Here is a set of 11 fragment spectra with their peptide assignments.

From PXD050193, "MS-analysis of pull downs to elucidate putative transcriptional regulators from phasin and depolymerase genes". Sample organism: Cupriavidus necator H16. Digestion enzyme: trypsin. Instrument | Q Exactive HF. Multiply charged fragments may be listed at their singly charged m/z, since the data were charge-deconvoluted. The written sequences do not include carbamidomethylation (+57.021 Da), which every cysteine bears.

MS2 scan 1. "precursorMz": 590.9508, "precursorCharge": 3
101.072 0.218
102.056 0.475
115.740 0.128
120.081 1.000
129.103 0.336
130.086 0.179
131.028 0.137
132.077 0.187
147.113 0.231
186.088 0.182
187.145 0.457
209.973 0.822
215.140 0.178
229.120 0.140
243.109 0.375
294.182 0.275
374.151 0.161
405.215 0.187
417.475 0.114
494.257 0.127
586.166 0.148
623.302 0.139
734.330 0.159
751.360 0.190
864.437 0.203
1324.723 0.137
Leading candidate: NQMSAFVELQEAEFK (almost certain, 99%)
Precursor mass error: +0.6 ppm; Cleavages seen: 8 of 14
Fragment matches: 147.11 = y1, 294.18 = y2, 494.26 = y4, 623.30 = y5, 751.36 = y6, 864.44 = y7, 243.11 = b2, 374.15 = b3, 129.10 = y1-H2O, 130.09 = y1-NH3, 405.22 = y3-H2O, 734.33 = y6-NH3, 229.12 = internal VE, 101.07 = imm Q, 102.06 = imm E, 120.08 = imm F

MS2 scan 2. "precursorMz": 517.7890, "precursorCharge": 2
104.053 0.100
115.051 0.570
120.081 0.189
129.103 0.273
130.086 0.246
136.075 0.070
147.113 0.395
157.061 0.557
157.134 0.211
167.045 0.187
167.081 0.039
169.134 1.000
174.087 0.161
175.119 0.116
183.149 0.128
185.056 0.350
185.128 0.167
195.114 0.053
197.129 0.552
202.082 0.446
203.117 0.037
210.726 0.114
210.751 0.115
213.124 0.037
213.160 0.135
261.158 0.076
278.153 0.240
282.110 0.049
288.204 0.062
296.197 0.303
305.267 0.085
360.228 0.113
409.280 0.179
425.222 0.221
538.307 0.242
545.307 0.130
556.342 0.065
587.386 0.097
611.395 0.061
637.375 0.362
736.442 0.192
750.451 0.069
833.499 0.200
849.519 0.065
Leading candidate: SNPVVLFMK (almost certain, 99%)
Precursor mass error: +0.4 ppm; Cleavages seen: 7 of 8
Fragment matches: 147.11 = y1, 278.15 = y2, 425.22 = y3, 538.31 = y4, 637.38 = y5, 736.44 = y6, 833.50 = y7, 202.08 = b2, 129.10 = y1-H2O, 130.09 = y1-NH3, 185.06 = b2-NH3, 282.11 = b3-NH3, 174.09 = a2, 296.20 = internal PVV, 360.23 = internal VLF, 409.28 = internal PVVL, 104.05 = imm M, 120.08 = imm F

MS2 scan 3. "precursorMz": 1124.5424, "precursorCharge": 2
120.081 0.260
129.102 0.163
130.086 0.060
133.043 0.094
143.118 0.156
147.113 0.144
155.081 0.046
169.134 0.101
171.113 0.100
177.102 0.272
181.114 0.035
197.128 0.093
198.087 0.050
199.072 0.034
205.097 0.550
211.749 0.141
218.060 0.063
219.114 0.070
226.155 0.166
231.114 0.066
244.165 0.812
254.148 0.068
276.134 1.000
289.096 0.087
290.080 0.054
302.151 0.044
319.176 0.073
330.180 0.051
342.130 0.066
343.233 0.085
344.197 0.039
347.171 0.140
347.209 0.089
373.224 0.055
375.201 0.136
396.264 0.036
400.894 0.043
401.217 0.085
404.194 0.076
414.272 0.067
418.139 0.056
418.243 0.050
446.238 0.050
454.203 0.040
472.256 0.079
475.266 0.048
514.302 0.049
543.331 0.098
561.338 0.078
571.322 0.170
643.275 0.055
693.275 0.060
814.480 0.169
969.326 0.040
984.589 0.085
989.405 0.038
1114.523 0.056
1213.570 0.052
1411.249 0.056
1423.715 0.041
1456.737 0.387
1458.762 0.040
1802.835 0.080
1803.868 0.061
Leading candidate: GFAVAGCEPDEMGIGPVFAVPK (almost certain, 99%)
Precursor mass error: -0.1 ppm; Cleavages seen: 12 of 21
Fragment matches: 147.11 = y1, 244.17 = y2, 343.23 = y3, 414.27 = y4, 561.34 = y5, 814.48 = y8, 984.59 = y10, 1456.74 = y14, 1802.84 = y17, 205.10 = b2, 276.13 = b3, 375.20 = b4, 446.24 = b5, 129.10 = y1-H2O, 130.09 = y1-NH3, 226.16 = y2-H2O, 177.10 = a2, 347.21 = a4, 418.24 = a5, 143.12 = internal AV-CO, 155.08 = internal GP, 169.13 = internal PV-CO, 171.11 = internal AV, 197.13 = internal PV, 218.06 = internal GC, 219.11 = internal FA, 254.15 = internal GPV, 289.10 = internal AGC, 290.08 = internal CE, 302.15 = internal MGI, 342.13 = internal EPD, 344.20 = internal PVF, 401.22 = internal GPVF, 418.14 = internal AGCE, 514.30 = internal PVFAV, 643.28 = internal PDEMGI, 120.08 = imm F, 133.04 = imm C(cam)

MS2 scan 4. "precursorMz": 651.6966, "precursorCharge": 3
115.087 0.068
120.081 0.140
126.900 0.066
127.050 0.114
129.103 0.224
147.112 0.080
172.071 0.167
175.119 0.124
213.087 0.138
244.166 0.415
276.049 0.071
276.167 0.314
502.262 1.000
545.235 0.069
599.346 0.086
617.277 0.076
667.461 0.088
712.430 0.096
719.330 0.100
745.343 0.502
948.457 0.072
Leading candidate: ASVNKVILVGNLGADPETR (highly likely, 90%)
Precursor mass error: -0.6 ppm; Cleavages seen: 7 of 18
Fragment matches: 175.12 = y1, 276.17 = y2, 502.26 = y4, 617.28 = y5, 745.34 = y7, 599.35 = b6, 712.43 = b7, 172.07 = internal GN, 213.09 = internal DP

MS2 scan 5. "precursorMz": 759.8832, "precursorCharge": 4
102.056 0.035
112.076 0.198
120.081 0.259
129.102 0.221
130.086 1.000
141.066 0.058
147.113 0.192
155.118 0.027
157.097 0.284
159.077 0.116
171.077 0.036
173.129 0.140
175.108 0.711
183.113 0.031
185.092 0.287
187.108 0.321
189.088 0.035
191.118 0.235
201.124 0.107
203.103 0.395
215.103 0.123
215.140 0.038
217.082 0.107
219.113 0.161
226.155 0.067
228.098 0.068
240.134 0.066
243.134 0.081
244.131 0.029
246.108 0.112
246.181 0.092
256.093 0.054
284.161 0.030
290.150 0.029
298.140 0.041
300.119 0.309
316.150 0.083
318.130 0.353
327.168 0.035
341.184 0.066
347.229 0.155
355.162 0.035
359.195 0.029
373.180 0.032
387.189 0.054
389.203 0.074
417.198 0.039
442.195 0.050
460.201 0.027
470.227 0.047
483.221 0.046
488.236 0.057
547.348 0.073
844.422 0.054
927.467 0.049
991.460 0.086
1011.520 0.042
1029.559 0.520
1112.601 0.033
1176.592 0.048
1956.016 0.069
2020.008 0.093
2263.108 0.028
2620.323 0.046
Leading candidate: TTDVTGSIELPKDKEM[+15.9949]VM[+15.9949]PGDNVSITVK (highly likely, 90%)
Precursor mass error: -0.2 ppm; Cleavages seen: 10 of 27
Fragment matches: 147.11 = y1, 246.18 = y2, 347.23 = y3, 547.35 = y5, 1029.56 = y10, 1176.59 = y11, 2020.01 = y18, 2620.32 = y24, 203.10 = b2, 318.13 = b3, 417.20 = b4, 129.10 = y1-H2O, 130.09 = y1-NH3, 1112.60 = y11-CH4SO, 1956.02 = y18-CH4SO, 185.09 = b2-H2O, 300.12 = b3-H2O, 175.11 = a2, 389.20 = a4, 141.07 = internal TG-H2O, 159.08 = internal TG, 173.13 = internal VT-CO, 183.11 = internal VT-H2O, 187.11 = internal VS, 189.09 = internal TD-CO, 201.12 = internal VT, 215.10 = internal DV, 215.14 = internal IT, 217.08 = internal TD, 226.16 = internal PK, 228.10 = internal TGS-H2O, 243.13 = internal IE, 244.13 = internal KD, 246.11 = internal TGS, 298.14 = internal TDV-H2O, 316.15 = internal TDV, 341.18 = internal PKD, 359.20 = internal TGSI, 387.19 = internal GSIE, 483.22 = internal PGDNV, 102.06 = imm E

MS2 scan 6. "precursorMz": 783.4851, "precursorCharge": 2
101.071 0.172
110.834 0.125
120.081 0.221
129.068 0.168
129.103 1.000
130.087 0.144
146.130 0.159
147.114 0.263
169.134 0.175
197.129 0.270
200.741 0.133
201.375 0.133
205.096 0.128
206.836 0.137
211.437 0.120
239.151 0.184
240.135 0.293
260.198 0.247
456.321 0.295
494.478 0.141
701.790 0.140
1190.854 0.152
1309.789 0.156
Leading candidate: KQAGDLVALLTPVIK (highly likely, 90%)
Precursor mass error: +0.3 ppm; Cleavages seen: 4 of 14
Fragment matches: 147.11 = y1, 260.20 = y2, 456.32 = y4, 1309.79 = y13, 129.10 = y1-H2O, 130.09 = y1-NH3, 239.15 = b2-H2O, 240.14 = b2-NH3, 101.07 = imm Q

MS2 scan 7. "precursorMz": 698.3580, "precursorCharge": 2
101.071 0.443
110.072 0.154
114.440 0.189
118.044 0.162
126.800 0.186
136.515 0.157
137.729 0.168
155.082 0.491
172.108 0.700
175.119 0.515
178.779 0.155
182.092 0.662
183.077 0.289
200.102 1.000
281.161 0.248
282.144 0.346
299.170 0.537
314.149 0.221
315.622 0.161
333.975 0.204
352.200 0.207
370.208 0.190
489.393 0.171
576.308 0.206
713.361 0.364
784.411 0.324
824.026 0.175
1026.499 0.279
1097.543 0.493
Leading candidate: QAVAQNAHNSSLR (almost certain, 99%)
Precursor mass error: -0.0 ppm; Cleavages seen: 7 of 12
Fragment matches: 175.12 = y1, 576.31 = y5, 713.36 = y6, 784.41 = y7, 1026.50 = y9, 1097.54 = y10, 200.10 = b2, 299.17 = b3, 370.21 = b4, 182.09 = b2-H2O, 183.08 = b2-NH3, 281.16 = b3-H2O, 282.14 = b3-NH3, 352.20 = b4-H2O, 101.07 = a1, 172.11 = a2, 110.07 = imm H

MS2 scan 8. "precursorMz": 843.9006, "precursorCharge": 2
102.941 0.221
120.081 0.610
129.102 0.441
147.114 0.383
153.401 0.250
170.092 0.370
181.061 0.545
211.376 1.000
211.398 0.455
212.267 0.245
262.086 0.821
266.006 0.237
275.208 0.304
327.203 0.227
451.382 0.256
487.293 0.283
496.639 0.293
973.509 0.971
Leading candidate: NM[+15.9949]FGTFPFNQPDKK (highly likely, 90%)
Precursor mass error: -0.3 ppm; Cleavages seen: 5 of 13
Fragment matches: 147.11 = y1, 275.21 = y2, 487.29 = y4, 973.51 = y8, 262.09 = b2, 129.10 = y1-H2O, 120.08 = imm F

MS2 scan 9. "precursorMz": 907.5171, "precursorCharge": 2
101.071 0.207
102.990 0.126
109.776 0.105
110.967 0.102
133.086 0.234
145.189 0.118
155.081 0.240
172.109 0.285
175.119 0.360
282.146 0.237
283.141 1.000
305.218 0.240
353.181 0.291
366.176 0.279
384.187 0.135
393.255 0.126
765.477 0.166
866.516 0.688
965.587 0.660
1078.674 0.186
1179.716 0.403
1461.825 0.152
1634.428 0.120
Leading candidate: [-17.0265]-QGLAPGQTIVTAGVHLLR (highly likely, 90%)
Precursor mass error: -0.8 ppm; Cleavages seen: 8 of 17
Fragment matches: 175.12 = y1, 765.48 = y7, 866.52 = y8, 965.59 = y9, 1078.67 = y10, 1179.72 = y11, 1461.83 = y14, 282.15 = b3, 353.18 = b4, 155.08 = internal PG, 283.14 = internal PGQ, 384.19 = internal PGQT, 101.07 = imm Q

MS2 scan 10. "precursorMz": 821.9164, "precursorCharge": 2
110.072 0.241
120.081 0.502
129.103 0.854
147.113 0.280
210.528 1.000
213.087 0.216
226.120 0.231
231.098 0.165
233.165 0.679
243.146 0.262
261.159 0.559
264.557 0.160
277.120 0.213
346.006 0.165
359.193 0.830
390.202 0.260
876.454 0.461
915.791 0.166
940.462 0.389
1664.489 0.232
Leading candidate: IFEANKPM[+15.9949]LSHPDK (highly likely, 90%)
Precursor mass error: -0.1 ppm; Cleavages seen: 5 of 13
Fragment matches: 147.11 = y1, 359.19 = y3, 940.46 = y8, 261.16 = b2, 390.20 = b3, 129.10 = y1-H2O, 876.45 = y8-CH4SO, 243.15 = b2-H2O, 233.17 = a2, 213.09 = internal PD, 277.12 = internal FE, 110.07 = imm H, 120.08 = imm F

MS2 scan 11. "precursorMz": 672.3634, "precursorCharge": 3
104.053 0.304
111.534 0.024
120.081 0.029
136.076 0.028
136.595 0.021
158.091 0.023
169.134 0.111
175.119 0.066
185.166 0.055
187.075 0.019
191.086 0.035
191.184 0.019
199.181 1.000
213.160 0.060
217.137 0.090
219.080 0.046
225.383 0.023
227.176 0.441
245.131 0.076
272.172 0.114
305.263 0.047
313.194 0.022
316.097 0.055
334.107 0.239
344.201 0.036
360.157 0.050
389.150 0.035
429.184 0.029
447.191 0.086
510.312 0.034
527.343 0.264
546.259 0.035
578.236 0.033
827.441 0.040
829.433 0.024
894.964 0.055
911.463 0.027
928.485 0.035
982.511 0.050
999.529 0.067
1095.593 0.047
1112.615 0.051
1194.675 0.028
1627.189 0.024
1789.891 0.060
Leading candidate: LLMSDMLVLATGQDVRPR (almost certain, 99%)
Precursor mass error: -1.0 ppm; Cleavages seen: 9 of 17
Fragment matches: 175.12 = y1, 272.17 = y2, 527.34 = y4, 827.44 = y7, 928.49 = y8, 999.53 = y9, 1112.62 = y10, 829.43 = y15++, 894.96 = y16++, 227.18 = b2, 158.09 = y1-NH3, 510.31 = y4-NH3, 911.46 = y8-NH3, 982.51 = y9-NH3, 1095.59 = y10-NH3, 1194.68 = y11-NH3, 199.18 = a2, 185.17 = internal LV-CO, 191.09 = internal MS-CO, 213.16 = internal LV, 217.14 = internal LM-CO, 219.08 = internal MS, 245.13 = internal LM, 316.10 = internal MSD-H2O, 334.11 = internal MSD, 344.20 = internal MLV, 360.16 = internal DML, 447.19 = internal LMSD, 104.05 = imm M